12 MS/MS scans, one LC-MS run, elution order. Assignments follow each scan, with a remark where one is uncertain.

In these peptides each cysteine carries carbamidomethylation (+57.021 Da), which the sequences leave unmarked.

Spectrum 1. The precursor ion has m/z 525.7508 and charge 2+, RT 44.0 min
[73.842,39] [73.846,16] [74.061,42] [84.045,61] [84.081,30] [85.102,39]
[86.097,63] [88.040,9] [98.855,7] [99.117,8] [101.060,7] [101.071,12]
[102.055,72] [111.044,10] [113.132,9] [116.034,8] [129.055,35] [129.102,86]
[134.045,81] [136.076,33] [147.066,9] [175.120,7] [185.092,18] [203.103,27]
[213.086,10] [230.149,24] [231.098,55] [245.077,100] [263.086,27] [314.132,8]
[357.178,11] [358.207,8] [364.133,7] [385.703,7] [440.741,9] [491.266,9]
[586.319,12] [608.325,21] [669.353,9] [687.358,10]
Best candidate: TKQDLTTED
Estimated confidence: firm
Modified residues: none | Intensity explained: 56% | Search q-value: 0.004 | Cleavage: one end was not made by the enzyme | Residues the ladder does not order: T1-K2, D4-L5
Fragment assignments: 74.061 = a1 | 84.045 = E-H2O immonium | 84.081 = K-NH3 immonium | 86.097 = L/I immonium | 88.040 = D immonium | 101.071 = Q immonium | 102.055 = E immonium | 116.034 = y1-H2O | 134.045 = y1 | 230.149 = b2 | 245.077 = y2-H2O | 263.086 = y2 | 357.178 = QDL internal | 358.207 = b3 | 364.133 = y3 | 385.703 = b7-H2O²⁺ | 586.319 = b5 | 669.353 = b6-H2O | 687.358 = b6

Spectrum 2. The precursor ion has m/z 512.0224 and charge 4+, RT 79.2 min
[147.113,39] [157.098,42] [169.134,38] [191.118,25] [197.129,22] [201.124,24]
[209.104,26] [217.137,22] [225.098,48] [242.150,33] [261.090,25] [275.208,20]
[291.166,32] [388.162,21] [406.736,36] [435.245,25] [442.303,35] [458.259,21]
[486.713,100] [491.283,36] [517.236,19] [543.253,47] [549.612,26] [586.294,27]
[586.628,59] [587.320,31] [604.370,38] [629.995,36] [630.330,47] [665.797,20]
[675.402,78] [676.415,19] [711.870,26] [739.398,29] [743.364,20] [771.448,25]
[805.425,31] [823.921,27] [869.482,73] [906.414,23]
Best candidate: GVLQSHYNYIGHALSLGSK isolated at M+1
Estimated confidence: firm
Modified residues: none | Intensity explained: 52% | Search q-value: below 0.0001 | Residues the ladder does not order: G1-V2, L3-Q4, S5-H6, Y7-I10, S15-L16, G17-S18
Fragment assignments: 147.113 = y1 | 157.098 = b2 | 201.124 = LS internal | 209.104 = HA internal | 225.098 = SH internal | 242.150 = LQ internal | 291.166 = y3 | 388.162 = SHY internal | 406.736 = y8²⁺ | 435.245 = y9²⁺ | 491.283 = y5 | 549.612 = y15³⁺ | 604.370 = y6 | 629.995 = y17³⁺ | 630.330 = y17³⁺ iso1 | 675.402 = y7 | 711.870 = y13²⁺ | 823.921 = y15²⁺ | 869.482 = y9

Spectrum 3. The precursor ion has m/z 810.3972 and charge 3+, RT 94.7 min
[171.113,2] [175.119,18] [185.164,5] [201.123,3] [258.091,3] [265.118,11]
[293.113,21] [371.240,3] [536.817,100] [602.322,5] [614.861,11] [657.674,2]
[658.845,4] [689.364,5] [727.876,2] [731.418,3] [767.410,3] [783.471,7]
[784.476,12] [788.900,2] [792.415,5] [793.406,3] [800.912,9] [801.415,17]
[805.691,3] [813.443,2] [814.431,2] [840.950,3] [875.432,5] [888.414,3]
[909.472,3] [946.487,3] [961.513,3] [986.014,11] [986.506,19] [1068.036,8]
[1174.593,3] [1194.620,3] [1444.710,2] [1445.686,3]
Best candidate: YEYPCIGGAIKDIAWSPDSKR isolated at M+3
Estimated confidence: good
Modified residues: only the fixed ones | Intensity explained: 34% | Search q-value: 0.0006 | Residues the ladder does not order: Y1-E2, P4-I6, G7-K11, D12-I13, P17-K20
Fragment assignments: 175.119 = y1 | 265.118 = a2 | 293.113 = b2 | 602.322 = y5 | 657.674 = y18³⁺ | 689.364 = y6 | 792.415 = y15-NH3²⁺ | 800.912 = y15²⁺ | 801.415 = y15²⁺ iso1 | 875.432 = y7 | 946.487 = y8 | 986.014 = y18²⁺ | 1174.593 = y10

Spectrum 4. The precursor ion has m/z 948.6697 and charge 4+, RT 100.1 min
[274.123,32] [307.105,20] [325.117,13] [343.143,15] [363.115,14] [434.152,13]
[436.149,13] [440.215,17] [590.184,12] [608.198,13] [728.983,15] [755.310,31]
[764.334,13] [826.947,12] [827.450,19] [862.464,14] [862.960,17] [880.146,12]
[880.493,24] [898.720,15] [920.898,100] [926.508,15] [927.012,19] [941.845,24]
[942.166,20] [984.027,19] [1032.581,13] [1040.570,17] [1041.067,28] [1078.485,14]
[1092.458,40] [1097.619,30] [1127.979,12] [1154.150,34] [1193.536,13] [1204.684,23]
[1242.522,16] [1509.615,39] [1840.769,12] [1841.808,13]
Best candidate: QNGYQVTFASPLGGDAPMDPGSYQDWKDKDDACR isolated at M+2
Estimated confidence: tentative
Close rivals: QN(+0.98)GYQVTFASPLGGDAPMDPGSYQDWKDKDDACR isolated at M+1, speculative
Either deamidation, or the instrument picked a heavier isotope.
Fragment assignments for the first candidate: 440.215 = PLGGD internal | 764.334 = y6 | 898.720 = y24³⁺ | 920.898 = y15²⁺ | 1078.485 = b10-H2O | 1092.458 = y18²⁺ | 1127.979 = y19²⁺ | 1242.522 = y22²⁺ | 1840.769 = y15

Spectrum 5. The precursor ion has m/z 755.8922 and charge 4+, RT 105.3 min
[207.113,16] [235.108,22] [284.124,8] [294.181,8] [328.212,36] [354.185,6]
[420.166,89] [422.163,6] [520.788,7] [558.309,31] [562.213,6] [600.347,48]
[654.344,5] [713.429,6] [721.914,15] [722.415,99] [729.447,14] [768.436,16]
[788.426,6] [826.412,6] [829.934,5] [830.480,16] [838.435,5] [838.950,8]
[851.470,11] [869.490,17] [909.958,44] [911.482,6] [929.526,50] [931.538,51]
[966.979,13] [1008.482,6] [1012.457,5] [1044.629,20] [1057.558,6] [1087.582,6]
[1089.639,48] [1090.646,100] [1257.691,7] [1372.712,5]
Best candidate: KQGMLPLTFANPADYDSIQPEDKLSLK isolated at M+1
Estimated confidence: good
Modified residues: none | Intensity explained: 25% | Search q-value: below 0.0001 | Residues the ladder does not order: K1-L5, P6-L7, F9-A10, P12-Y15, S17-Q19, P20-K27
Fragment assignments: 284.124 = PAD internal | 520.788 = y9-NH3²⁺ | 558.309 = b5 | 562.213 = PADYD internal | 768.436 = b7 | 851.470 = b8-H2O | 869.490 = b8 | 909.958 = y16²⁺ | 929.526 = y8 | 966.979 = y17²⁺ | 1087.582 = b10 | 1257.691 = y11 | 1372.712 = y12

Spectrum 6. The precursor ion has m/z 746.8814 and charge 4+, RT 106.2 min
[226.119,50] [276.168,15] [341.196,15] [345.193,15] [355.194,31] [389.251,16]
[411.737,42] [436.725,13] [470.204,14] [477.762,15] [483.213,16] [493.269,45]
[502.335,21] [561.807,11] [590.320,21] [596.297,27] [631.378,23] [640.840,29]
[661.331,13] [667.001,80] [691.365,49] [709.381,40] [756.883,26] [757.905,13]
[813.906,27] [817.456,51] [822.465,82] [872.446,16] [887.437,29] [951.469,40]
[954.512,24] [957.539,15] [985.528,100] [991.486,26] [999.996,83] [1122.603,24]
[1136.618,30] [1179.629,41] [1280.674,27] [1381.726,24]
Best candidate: KGCHLLLYPGAFNMTTGPAHWELLTR isolated at M+1
Estimated confidence: firm
Modified residues: only the fixed ones | Intensity explained: 90% | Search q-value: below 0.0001 | Residues the ladder does not order: K1-H4, G10-A11, P18-A19, T25-R26
Fragment assignments: 226.119 = PGA internal | 276.168 = y2 | 355.194 = b6²⁺ | 389.251 = y3 | 411.737 = b7²⁺ | 477.762 = y7²⁺ | 483.213 = b4 | 493.269 = b8²⁺ | 502.335 = y4 | 561.807 = y9²⁺ | 590.320 = y10²⁺ | 596.297 = b5 | 631.378 = y5 | 640.840 = y11²⁺ | 667.001 = y18³⁺ | 691.365 = y12²⁺ | 709.381 = b6 | 756.883 = y13²⁺ | 813.906 = y14²⁺ | 817.456 = y6 | 822.465 = b7 | 887.437 = y15²⁺ | 951.469 = y17²⁺ | 954.512 = y7 | 957.539 = a8 | 985.528 = b8 | 991.486 = y18-NH3²⁺ | 999.996 = y18²⁺ | 1122.603 = y9 | 1179.629 = y10 | 1280.674 = y11 | 1381.726 = y12

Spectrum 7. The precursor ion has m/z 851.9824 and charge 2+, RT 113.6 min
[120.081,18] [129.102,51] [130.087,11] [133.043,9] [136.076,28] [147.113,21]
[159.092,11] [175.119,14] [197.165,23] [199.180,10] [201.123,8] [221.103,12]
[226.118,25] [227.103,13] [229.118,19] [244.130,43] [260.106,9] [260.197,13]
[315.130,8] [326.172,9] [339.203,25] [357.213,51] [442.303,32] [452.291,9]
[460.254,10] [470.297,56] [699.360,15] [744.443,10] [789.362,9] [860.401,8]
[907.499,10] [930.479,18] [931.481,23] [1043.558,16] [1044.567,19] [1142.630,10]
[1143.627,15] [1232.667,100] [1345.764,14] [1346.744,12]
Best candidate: KDILPEVYWNALIK isolated at M+1
Estimated confidence: firm
Modified residues: none | Intensity explained: 69% | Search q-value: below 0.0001 | Residues the ladder does not order: K1-D2, P5-V7, W9-L12
Fragment assignments: 129.102 = y1-H2O | 130.087 = y1-NH3 | 136.076 = Y immonium | 147.113 = y1 | 159.092 = W immonium | 201.123 = DI-CO internal | 226.118 = b2-H2O | 227.103 = b2-NH3 | 229.118 = DI internal | 244.130 = b2 | 260.197 = y2 | 326.172 = PEV internal | 339.203 = b3-H2O | 357.213 = b3 | 442.303 = a4 | 452.291 = b4-H2O | 470.297 = b4 | 744.443 = y6 | 789.362 = PEVYWN internal | 907.499 = y7 | 1232.667 = y10 | 1345.764 = y11

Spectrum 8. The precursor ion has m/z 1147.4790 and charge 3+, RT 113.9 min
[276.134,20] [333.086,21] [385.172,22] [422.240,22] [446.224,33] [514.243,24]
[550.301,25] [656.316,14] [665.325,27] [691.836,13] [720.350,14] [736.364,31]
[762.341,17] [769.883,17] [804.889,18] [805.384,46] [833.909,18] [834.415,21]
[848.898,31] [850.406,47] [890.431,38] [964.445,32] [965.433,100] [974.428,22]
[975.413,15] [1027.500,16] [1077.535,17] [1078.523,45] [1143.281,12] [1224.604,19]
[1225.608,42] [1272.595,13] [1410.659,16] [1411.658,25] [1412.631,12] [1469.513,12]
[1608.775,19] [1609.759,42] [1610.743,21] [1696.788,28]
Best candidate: GLCGDMNGEQYDEFQSPTGEFLN(+0.98)NADQFQK
Estimated confidence: good
Modified residues: deamidation on N23 | Intensity explained: 57% | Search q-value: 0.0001 | Residues the ladder does not order: G1-E13, F14-Q15, P17-T18, G19-E20, F28-K30
Fragment assignments: 276.134 = FQ internal | 333.086 = CGD internal | 385.172 = PTGE internal | 422.240 = y3 | 550.301 = y4 | 665.325 = y5 | 736.364 = y6 | 805.384 = y14²⁺ | 848.898 = y15²⁺ | 850.406 = y7 | 965.433 = y8 | 1078.523 = y9 | 1225.608 = y10 | 1411.658 = y12 | 1469.513 = b13 | 1609.759 = y14 | 1696.788 = y15

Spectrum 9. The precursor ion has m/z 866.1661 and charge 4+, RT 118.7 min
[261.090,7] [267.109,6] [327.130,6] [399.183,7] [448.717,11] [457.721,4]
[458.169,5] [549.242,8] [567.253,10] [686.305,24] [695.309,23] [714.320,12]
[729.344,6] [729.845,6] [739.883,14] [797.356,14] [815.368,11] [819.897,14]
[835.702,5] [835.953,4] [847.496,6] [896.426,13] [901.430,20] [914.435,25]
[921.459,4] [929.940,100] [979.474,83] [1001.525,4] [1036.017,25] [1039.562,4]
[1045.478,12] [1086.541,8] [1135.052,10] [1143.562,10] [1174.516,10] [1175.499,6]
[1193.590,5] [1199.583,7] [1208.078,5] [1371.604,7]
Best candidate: HENSVFTVMENTLVGYCPVTYTTLNERER isolated at M+2
Estimated confidence: firm
Modified residues: only the fixed ones | Intensity explained: 88% | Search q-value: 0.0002 | Residues the ladder does not order: H1-E2, N3-V5, P18-R29
Fragment assignments: 261.090 = ME internal | 267.109 = b2 | 399.183 = b7-H2O²⁺ | 448.717 = b8-H2O²⁺ | 457.721 = b8²⁺ | 549.242 = b5-H2O | 567.253 = b5 | 686.305 = b12-H2O²⁺ | 695.309 = b12²⁺ | 714.320 = b6 | 739.883 = y12²⁺ | 797.356 = b7-H2O | 815.368 = b7 | 819.897 = y13²⁺ | 896.426 = b8-H2O | 901.430 = y14²⁺ | 914.435 = b8 | 929.940 = y15²⁺ | 979.474 = y16²⁺ | 1036.017 = y17²⁺ | 1045.478 = b9 | 1086.541 = y18²⁺ | 1135.052 = y19-NH3²⁺ | 1143.562 = y19²⁺ | 1174.516 = b10 | 1208.078 = y20²⁺ | 1371.604 = b12-H2O

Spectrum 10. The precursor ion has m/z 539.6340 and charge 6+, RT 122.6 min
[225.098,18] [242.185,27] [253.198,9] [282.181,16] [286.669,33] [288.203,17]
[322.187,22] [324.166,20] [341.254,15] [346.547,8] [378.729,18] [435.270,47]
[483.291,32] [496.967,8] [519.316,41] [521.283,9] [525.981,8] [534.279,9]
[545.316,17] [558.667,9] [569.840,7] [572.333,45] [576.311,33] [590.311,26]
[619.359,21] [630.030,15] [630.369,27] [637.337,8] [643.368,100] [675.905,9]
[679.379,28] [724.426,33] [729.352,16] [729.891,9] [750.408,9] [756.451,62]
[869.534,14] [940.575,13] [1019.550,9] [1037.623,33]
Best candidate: LKVFDGNKNYYDVVSHVITPAIIAHFIR isolated at M+3
Estimated confidence: firm
Modified residues: none | Intensity explained: 72% | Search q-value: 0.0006 | Residues the ladder does not order: L1-K2, F4-Y10, V14-I18, I27-R28
Fragment assignments: 225.098 = SH internal | 242.185 = b2 | 282.181 = PAI internal | 286.669 = y4²⁺ | 288.203 = y2 | 322.187 = y5²⁺ | 324.166 = VSH internal | 341.254 = b3 | 346.547 = y9³⁺ | 378.729 = y6²⁺ | 435.270 = y3 | 519.316 = y9²⁺ | 558.667 = y15³⁺ | 569.840 = y10²⁺ | 572.333 = y4 | 590.311 = b10²⁺ | 630.030 = y17³⁺ | 630.369 = y17³⁺ iso1 | 643.368 = y5 | 729.352 = b12²⁺ | 756.451 = y6 | 869.534 = y7 | 940.575 = y8 | 1037.623 = y9

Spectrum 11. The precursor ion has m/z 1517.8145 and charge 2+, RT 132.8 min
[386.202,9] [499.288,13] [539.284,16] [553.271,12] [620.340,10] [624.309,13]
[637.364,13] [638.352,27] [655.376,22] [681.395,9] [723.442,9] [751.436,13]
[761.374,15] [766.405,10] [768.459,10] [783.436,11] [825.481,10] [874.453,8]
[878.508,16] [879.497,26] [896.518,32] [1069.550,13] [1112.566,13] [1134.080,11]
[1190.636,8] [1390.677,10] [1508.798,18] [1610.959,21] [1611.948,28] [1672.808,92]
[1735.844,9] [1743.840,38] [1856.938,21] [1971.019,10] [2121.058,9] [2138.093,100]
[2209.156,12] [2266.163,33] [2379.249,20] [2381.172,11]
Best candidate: GVLTANVLGAPALLAPGQFMHTLHAYGWK isolated at M+1
Estimated confidence: good
Modified residues: none | Intensity explained: 80% | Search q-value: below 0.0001 | Residues the ladder does not order: G1-V7, P11-L13, P16-Q18, F19-M20, H21-T22, Y26-K29
Fragment assignments: 386.202 = TANV internal | 539.284 = b6-NH3 | 553.271 = y4 | 624.309 = y5 | 637.364 = b7-H2O | 638.352 = b7-NH3 | 655.376 = b7 | 751.436 = b8-NH3 | 761.374 = y6 | 768.459 = b8 | 825.481 = b9 | 874.453 = y7 | 878.508 = b10-H2O | 879.497 = b10-NH3 | 896.518 = b10 | 1069.550 = y19²⁺ | 1112.566 = y9 | 1390.677 = y11 | 1508.798 = precursor-NH3²⁺ | 1672.808 = y14 | 1743.840 = y15 | 1856.938 = y16 | 2121.058 = y19-NH3 | 2138.093 = y19 | 2209.156 = y20 | 2266.163 = y21 | 2379.249 = y22

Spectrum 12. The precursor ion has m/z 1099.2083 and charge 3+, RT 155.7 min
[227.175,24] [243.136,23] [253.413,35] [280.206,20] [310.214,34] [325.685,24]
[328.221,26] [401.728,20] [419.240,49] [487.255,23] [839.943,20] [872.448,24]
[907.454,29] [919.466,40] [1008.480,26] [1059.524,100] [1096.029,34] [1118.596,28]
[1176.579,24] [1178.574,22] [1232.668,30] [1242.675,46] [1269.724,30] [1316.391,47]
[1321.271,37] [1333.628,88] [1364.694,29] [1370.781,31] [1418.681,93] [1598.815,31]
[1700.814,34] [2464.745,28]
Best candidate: LITMGLGGEAYLNFIGN(+0.98)EFGHPEWLDFPR isolated at M+1
Estimated confidence: tentative
Close rivals: LITMGLGGEAYLN(+0.98)FIGNEFGHPEWLDFPR isolated at M+1, speculative
Fragment assignments for the first candidate: 227.175 = b2 | 310.214 = b3-H2O | 328.221 = b3 | 419.240 = y3 | 872.448 = b9 | 1059.524 = y8 | 1176.579 = y19²⁺ | 1178.574 = y9-H2O | 1333.628 = y23²⁺ | 1418.681 = y25²⁺

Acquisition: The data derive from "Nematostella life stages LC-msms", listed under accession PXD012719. The sample comes from Nematostella vectensis. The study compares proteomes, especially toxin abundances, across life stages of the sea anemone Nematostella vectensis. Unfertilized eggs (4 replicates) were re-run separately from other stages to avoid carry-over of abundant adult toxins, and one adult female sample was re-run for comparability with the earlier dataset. The protease here was trypsin. Instrument: Q Exactive (fragmentation by HCD).